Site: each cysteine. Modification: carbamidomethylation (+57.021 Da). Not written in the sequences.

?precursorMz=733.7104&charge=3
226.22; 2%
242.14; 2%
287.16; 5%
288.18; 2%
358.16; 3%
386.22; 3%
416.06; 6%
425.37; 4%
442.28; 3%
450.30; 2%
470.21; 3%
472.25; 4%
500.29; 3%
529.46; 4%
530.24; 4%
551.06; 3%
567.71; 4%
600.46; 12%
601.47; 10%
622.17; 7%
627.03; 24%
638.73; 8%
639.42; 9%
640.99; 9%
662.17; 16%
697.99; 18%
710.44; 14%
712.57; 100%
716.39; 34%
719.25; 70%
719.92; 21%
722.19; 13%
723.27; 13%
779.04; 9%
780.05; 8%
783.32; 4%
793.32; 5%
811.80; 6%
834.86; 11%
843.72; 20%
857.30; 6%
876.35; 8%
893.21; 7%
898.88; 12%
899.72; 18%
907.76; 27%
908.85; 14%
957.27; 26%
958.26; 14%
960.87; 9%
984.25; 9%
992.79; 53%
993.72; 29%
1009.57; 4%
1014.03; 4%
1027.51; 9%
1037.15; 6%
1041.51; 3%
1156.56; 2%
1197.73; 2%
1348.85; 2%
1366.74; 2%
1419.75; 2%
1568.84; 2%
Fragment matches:
529.46,y4
600.46,y5 +A
899.72,y8 +GLE
1348.85,y12
1419.75,y13 +A
710.44,y13^2
779.04,y14^2 +H
843.72,y15^2 +E
907.76,y16^2 +Q
957.27,y17^2 +V
992.79,y18^2 +A
662.17,y18^3
287.16,b3 +SQA
386.22,b4 +V
1027.51,b19^2
712.57,y6-NH3
358.16,a4
834.86,y15-H2O^2 or y15-NH3^2
898.88,y16-H2O^2 or y16-NH3^2
Possible peptides:
  SQAVQEHASTNM[Oxidation]GLEAIIRK 99%
Precursor mass error: -0.9 ppm
Share of listed intensity explained: 45%
Bond coverage: 11 of 19
Residues whose order the peaks leave open: S1-Q2, S9-M12, G13-E15, I17-R19

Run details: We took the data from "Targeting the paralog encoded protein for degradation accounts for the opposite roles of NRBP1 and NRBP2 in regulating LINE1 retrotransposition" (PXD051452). Sample organism: Homo sapiens. Conditions of this sample: strain: MCF-7; material: cells; extract: immunoprecipitate, in-gel trypsin digest. Cleaved with trypsin. Fragment masses are of low resolution, good to about 0.5 m/z.